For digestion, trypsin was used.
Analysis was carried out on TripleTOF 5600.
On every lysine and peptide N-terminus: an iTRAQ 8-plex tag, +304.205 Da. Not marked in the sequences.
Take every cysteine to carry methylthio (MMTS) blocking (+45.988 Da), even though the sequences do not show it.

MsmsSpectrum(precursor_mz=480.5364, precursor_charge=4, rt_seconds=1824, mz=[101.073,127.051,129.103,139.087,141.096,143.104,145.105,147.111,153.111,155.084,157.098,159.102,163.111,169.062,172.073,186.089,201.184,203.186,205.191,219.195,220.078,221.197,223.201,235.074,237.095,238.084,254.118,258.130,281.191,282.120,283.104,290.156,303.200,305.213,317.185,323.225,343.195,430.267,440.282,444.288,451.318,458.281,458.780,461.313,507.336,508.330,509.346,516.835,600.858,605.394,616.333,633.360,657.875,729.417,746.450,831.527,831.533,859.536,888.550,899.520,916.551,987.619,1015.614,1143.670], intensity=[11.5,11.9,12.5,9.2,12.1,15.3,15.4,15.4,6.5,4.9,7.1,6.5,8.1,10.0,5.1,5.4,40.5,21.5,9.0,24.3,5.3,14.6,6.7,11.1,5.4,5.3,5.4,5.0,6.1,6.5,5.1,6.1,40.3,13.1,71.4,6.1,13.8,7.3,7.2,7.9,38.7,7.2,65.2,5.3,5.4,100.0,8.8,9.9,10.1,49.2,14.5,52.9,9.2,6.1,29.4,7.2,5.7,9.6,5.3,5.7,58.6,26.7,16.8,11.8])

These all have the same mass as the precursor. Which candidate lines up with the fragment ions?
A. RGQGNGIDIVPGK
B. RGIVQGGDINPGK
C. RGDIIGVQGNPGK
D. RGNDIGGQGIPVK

Which one? C, RGDIIGVQGNPGK. Count of matched b and y ions: 6 for A, 8 for B, 16 for C and 2 for D.

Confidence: 99%
Peaks accounted for: 508.330 y2, 317.185 b3 2+, 458.780 b6 2+, 916.551 b6, 633.360 b3, 605.394 y3, 303.200 y3 2+, 451.318 y1, 746.450 b4, 987.619 a7, 1015.614 b7, 616.333 b3-NH3, 305.213 whole tag, 129.103 internal GV-CO, 1143.670 b8, 600.858 b9 2+, 859.536 b5, 657.875 b10 2+, 430.267 b5 2+, 157.098 internal GV, 729.417 b4-NH3, 899.520 b6-NH3, 831.533 a5, 186.089 internal QG, 461.313 b1, 888.550 a6, 172.073 internal GN